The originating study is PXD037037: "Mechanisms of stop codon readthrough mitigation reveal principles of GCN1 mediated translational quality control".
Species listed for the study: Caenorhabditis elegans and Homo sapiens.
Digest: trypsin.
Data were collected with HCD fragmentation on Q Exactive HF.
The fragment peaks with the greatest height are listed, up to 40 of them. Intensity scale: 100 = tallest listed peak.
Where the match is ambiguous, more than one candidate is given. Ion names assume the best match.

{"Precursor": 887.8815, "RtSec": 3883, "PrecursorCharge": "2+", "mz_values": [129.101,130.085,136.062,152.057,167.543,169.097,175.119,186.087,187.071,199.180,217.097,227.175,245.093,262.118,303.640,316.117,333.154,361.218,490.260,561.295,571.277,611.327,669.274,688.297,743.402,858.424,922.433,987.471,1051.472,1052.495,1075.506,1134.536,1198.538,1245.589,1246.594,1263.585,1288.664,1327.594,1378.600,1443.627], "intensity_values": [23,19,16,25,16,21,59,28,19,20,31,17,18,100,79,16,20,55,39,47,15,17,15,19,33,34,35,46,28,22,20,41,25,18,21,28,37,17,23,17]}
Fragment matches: y1 +R 175.119, y2 +K[+58.0055] 361.218, y3 +E 490.260, y4 +A 561.295, y7 +DM[+15.9949]V 922.433, y8 +E 1051.472, y9 +F 1198.538, y10 +E 1327.594, b2 +FN 262.118, b3 +A 333.154, y6-CH4SO 743.402, y7-CH4SO 858.424, y8-CH4SO 987.471, y9-CH4SO 1134.536, y10-CH4SO 1263.585, y11-CH4SO 1378.600, b2-NH3 245.093
Shortlist:
1. FNADEFEDM[+15.9949]VAEK[+58.0055]R: 75%
Observed mass: 1773.748 Da